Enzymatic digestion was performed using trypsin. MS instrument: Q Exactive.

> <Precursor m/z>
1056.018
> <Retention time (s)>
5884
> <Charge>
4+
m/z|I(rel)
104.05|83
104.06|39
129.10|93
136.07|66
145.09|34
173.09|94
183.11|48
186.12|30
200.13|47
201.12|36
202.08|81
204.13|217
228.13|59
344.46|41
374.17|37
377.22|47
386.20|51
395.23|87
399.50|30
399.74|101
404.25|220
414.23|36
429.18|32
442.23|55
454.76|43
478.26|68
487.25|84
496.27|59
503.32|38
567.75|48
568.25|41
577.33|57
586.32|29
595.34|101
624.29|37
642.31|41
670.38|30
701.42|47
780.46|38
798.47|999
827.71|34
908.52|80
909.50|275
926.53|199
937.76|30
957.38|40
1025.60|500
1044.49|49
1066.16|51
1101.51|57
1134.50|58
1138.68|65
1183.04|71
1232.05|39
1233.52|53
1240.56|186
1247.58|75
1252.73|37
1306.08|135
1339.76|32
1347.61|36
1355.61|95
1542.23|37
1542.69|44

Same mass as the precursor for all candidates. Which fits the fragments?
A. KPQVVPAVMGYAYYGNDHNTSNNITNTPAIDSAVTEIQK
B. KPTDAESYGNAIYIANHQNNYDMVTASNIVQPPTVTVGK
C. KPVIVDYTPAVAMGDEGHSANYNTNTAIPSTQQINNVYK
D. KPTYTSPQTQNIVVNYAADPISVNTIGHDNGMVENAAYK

It's B: KPTDAESYGNAIYIANHQNNYDMVTASNIVQPPTVTVGK. b and y ions matched to peaks: 0 for A, 25 for B, 0 for C and 0 for D.

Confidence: confident
What each peak is: 798.47 y8, 1025.60 y10, 909.50 y9-NH3, 404.25 y4, 926.53 y9, 1240.56 b22 2+, 1306.08 b23 2+, 595.34 int(PPTVTV), 399.74 y8 2+, 1355.61 b24 2+, 395.23 int(PPTV), 104.05 M immonium, 908.52 y9-H2O, 1247.58 b12, 1183.04 b21 2+, 1138.68 y11, 496.27 int(PPTVT), 1134.50 b11, 1101.51 b20 2+, 442.23 b4, 1066.16 b29 3+, 386.20 int(ASNI), 1044.49 b19 2+, 567.75 b11 2+, 701.42 y7, 454.76 y9-H2O 2+, 642.31 b6, 1232.05 b22-NH3 2+, 503.32 y5, 780.46 y8-H2O, 624.29 b12 2+, 374.17 int(TASN), 1252.73 y12, 414.23 a4, 1339.76 y13, 937.76 b25 3+, 670.38 y13 2+